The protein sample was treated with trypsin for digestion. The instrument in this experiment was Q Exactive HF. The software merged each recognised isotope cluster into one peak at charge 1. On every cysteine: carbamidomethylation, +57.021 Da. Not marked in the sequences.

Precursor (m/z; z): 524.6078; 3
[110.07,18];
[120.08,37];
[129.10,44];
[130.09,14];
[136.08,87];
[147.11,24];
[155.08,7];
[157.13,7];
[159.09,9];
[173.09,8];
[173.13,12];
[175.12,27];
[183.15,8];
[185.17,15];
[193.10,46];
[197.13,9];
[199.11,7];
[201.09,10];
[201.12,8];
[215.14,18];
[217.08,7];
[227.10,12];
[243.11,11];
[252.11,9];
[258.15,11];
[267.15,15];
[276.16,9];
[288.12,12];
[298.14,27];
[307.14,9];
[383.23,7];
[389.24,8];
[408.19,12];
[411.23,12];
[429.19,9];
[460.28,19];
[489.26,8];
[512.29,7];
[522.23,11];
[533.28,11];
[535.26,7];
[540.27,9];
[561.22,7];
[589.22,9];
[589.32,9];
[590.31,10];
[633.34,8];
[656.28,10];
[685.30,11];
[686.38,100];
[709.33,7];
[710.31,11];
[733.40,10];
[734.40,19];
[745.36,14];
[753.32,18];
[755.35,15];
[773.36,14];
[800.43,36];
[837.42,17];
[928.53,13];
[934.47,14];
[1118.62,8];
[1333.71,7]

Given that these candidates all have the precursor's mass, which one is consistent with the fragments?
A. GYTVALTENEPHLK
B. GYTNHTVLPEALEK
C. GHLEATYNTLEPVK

B

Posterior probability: 99%
Identified fragments: 147.11 y1; 276.16 y2; 389.24 y3; 460.28 y4; 589.32 y5; 686.38 y6; 773.36 b7; 129.10 y1-18; 130.09 y1-17; 258.15 y2-18; 1118.62 y10-18; 1333.71 y12-18; 656.28 b6-18; 755.35 b7-18; 193.10 a2; 745.36 a7; 298.14 int(PEA); 411.23 int(LPEA); 540.27 int(PEALE); 110.07 immonium H; 136.08 immonium Y